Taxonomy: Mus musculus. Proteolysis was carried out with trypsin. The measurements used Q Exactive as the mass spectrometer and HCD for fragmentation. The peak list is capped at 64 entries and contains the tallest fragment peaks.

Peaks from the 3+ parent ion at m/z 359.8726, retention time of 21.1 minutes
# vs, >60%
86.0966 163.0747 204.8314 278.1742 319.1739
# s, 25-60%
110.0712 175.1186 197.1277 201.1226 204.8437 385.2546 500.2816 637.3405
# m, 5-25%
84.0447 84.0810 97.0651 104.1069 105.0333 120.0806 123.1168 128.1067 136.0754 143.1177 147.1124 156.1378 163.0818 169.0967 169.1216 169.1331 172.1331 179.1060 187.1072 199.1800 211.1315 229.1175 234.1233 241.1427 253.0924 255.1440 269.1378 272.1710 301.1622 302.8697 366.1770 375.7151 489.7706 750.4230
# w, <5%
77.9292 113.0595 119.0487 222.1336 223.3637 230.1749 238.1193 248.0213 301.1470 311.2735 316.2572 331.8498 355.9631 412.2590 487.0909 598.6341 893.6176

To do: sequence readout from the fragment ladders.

Precursor: m/z 359.8726; charge: 3+; neutral mass: 1076.596 Da.

With water plus a proton (19.018) as the starting point, the y ladder from the C-terminus reads:
y1 175.1186: +156.1008 = R
y2 272.1710: +97.0524 = P
y3 385.2546: +113.0836 = L/I
y4 500.2816: +115.0270 = D
y5 637.3405: +137.0589 = H
y6 750.4230: +113.0825 = L/I
Interval from the last y ion to the full peptide (MH+): 327.18 = a gap of unknown composition

Reading, N- to C-terminus: {327.18}LHDLPR (unresolved stretches are given as masses). Each L may be isoleucine.

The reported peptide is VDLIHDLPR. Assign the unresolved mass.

327.18 = VDL (calculated 327.179)
Whole peptide: calculated 1076.598 Da, measured 1076.596.

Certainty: firm, 99%
Peak assignments:
86.0966 L/I immonium
319.1739 y5++
110.0712 H immonium
637.3405 y5+
201.1226 int DL-CO
500.2816 y4+
385.2546 y3+
175.1186 y1+
229.1175 int DL
375.7151 y6++
272.1710 y2+
253.0924 int HD
750.4230 y6+
255.1440 y2-NH3+
489.7706 y8++
187.1072 a2+
366.1770 int IHD